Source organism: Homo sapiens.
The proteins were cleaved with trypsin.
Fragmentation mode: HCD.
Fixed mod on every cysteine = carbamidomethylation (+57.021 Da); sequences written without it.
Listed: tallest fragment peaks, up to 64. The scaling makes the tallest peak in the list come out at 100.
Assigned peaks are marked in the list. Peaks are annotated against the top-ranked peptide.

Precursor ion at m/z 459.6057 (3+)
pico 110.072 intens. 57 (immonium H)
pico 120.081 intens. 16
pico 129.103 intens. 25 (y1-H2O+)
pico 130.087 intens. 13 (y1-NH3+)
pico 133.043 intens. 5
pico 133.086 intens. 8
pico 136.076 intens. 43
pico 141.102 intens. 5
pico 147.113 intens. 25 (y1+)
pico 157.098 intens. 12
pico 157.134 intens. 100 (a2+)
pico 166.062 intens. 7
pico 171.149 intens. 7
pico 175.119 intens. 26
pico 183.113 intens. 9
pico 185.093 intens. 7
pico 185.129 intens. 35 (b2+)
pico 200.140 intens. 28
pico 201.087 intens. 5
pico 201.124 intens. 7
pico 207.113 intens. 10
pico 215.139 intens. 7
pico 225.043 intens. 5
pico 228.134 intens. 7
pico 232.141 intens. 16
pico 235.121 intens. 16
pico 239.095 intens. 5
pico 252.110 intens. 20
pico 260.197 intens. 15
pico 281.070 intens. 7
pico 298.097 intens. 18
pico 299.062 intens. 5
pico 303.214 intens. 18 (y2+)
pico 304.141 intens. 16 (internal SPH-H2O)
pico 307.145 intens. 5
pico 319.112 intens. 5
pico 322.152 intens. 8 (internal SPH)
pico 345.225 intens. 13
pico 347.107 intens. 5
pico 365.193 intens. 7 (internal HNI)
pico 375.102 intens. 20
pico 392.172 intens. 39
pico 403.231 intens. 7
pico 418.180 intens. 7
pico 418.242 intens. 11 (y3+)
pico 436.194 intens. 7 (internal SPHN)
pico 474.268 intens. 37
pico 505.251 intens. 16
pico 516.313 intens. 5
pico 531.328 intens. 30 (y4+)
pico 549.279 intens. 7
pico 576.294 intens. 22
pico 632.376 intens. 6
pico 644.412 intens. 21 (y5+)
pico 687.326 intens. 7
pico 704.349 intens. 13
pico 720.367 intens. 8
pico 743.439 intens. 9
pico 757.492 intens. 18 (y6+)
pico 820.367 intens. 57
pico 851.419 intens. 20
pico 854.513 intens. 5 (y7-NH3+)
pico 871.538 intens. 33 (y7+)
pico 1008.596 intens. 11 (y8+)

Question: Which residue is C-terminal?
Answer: Lysine, written K.

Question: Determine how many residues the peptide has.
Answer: Number of residues: 12.

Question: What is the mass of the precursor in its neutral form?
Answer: Result 1375.795 Da; calc: (m/z − 1.00728) × 3.

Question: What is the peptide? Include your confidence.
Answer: ALSPHNILLDRK, probability 0.99

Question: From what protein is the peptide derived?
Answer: TBC domain-containing protein kinase-like protein (TBCK, Q8TEA7), residues 116 to 127.

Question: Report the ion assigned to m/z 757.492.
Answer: m/z 757.492 represents y6+, namely the last 6 residues (ILLDRK), charge 1+.

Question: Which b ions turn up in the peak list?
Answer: b2.

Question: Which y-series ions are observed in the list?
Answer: y1, y2, y3, y4, y5, y6, y7 and y8.